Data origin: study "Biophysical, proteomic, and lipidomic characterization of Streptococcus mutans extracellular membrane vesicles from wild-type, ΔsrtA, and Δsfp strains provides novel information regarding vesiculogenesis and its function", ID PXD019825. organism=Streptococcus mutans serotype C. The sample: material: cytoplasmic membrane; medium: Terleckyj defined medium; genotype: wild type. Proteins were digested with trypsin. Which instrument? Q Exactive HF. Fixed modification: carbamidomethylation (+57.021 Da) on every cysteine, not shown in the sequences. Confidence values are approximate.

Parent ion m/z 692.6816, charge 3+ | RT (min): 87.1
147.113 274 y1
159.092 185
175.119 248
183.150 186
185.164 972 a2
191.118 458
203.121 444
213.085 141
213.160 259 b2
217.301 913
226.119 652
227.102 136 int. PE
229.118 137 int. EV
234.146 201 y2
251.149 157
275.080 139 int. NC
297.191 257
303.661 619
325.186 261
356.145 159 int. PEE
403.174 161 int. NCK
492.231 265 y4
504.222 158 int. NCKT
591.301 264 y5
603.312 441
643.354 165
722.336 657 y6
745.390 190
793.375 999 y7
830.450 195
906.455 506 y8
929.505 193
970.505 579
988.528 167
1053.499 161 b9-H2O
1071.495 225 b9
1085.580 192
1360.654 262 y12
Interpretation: LVNCKTPEEVLAMVEESK, very strong, 99%
Formula: C88H150N22O31S2; Mass error: -2.4 ppm; Matched intensity: 47%; Cleavages seen: 10 of 17; Protein: Ascorbate-specific PTS system EIIA component (rmpA, Q93DA9); Residues: 132-149; Organism: Streptococcus mutans